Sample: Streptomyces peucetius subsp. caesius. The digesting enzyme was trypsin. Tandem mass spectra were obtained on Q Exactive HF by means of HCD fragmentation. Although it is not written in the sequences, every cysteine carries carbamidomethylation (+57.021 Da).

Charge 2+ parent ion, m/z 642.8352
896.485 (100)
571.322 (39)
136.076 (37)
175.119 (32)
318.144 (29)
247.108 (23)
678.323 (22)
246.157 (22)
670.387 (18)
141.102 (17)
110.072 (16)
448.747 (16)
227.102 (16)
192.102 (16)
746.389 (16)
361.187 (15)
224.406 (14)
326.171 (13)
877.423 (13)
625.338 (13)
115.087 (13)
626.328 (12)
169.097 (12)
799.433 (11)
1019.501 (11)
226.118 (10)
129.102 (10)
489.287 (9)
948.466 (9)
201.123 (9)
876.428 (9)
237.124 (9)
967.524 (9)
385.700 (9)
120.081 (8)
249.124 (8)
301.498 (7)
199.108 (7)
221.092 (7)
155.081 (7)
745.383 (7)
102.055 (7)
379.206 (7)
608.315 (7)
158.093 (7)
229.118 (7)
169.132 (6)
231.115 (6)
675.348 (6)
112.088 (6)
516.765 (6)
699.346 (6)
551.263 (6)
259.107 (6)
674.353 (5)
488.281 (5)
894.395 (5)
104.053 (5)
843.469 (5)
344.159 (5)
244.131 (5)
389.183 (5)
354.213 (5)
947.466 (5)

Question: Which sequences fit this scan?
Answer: YGPAPEVPVEAR (99%)

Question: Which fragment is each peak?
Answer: 896.485 y8, 571.322 y5, 136.076 imm Y, 175.119 y1, 318.144 b3, 246.157 y2, 670.387 y6, 141.102 internal PA-CO, 448.747 y8²⁺, 227.102 internal PE, 361.187 a4, 326.171 internal PEV, 169.097 internal PA, 799.433 y7, 226.118 internal GPA, 201.123 internal EV-CO, 967.524 y9, 199.108 internal PE-CO, 221.092 b2, 155.081 internal GP, 102.055 imm E, 158.093 y1-NH3, 229.118 internal EV, 112.088 imm R-NH3, 389.183 b4
Apparently also in the isolation window: YTAAMAADIEAR (2+, m/z 641.81): 488.281 y4, 674.353 y6, 745.383 y7, 876.428 y8, 947.466 y9